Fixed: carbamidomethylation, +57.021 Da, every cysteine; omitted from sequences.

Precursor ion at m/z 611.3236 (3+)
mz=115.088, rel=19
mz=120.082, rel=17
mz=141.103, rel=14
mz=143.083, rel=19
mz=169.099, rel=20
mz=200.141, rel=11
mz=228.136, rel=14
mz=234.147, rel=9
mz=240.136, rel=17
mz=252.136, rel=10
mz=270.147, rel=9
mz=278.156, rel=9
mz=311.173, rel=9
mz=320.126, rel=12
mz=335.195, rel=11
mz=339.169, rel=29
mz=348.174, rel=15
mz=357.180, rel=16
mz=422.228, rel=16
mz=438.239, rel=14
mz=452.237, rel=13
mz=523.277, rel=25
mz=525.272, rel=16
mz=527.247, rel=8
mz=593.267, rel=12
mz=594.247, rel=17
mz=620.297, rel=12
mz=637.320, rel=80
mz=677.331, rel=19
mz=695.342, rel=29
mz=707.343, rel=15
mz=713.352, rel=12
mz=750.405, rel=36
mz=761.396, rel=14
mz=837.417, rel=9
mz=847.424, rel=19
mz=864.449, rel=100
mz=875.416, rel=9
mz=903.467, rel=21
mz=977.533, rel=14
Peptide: AAPAPTASSTININTSTSK, 99%
PTMs: none; Chemical formula: C76H130N22O30; Precursor error: +9.1 ppm; Matched intensity: 69%; Backbone bonds with an ion: 11 of 18; From protein: CDK2-associated and cullin domain-containing protein 1 (CACUL1, Q86Y37); Position in protein: 103-121; Species: Homo sapiens; Neutral mass: 1830.949 Da; Order not fixed by the main ion series: P5-T10, S18-K19
Peak identities:
m/z 115.088: a2
m/z 141.103: int(AP-CO)
m/z 143.083: b2
m/z 169.099: int(AP)
m/z 200.141: int(IN-CO)
m/z 228.136: int(IN)
m/z 234.147: y2
m/z 240.136: b3
m/z 252.136: int(APT-H2O)
m/z 270.147: int(APT)
m/z 311.173: b4
m/z 335.195: y3
m/z 357.180: int(PTAS)
m/z 422.228: y4
m/z 438.239: int(PAPTA)
m/z 523.277: y5
m/z 525.272: int(PAPTAS)
m/z 620.297: y6-NH3
m/z 637.320: y6
m/z 750.405: y7
m/z 761.396: y15++
m/z 837.417: b10-H2O
m/z 847.424: y8-NH3
m/z 864.449: y8
m/z 977.533: y9

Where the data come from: The specimen is from Homo sapiens. Digest: trypsin. The technique used to fragment the peptides was HCD.